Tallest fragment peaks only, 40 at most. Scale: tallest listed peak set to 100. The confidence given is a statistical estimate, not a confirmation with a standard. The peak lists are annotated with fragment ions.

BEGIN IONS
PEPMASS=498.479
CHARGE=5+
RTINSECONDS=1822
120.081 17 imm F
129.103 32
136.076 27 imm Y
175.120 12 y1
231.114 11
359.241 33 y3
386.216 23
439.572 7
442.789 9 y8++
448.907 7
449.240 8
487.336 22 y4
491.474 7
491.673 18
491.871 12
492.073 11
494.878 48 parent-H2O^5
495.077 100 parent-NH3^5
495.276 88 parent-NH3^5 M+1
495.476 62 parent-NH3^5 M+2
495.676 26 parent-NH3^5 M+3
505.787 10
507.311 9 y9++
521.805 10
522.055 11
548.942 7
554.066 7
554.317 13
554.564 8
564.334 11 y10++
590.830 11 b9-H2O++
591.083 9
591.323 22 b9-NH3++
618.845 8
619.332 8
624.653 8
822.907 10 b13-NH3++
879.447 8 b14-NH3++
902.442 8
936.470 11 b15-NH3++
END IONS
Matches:
1) QFEMKRKLHYNEGLNIKLAR (confidence 90%)
PTMs: none | Intensity explained: 69% | Source protein: Protein phosphatase inhibitor 2 (PPP1R2, P41236) | Protein positions: 139-158 | Neutral mass: 2487.359 Da

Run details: The biological material was derived from Homo sapiens. The digesting enzyme was trypsin. Spectra were acquired by HCD fragmentation.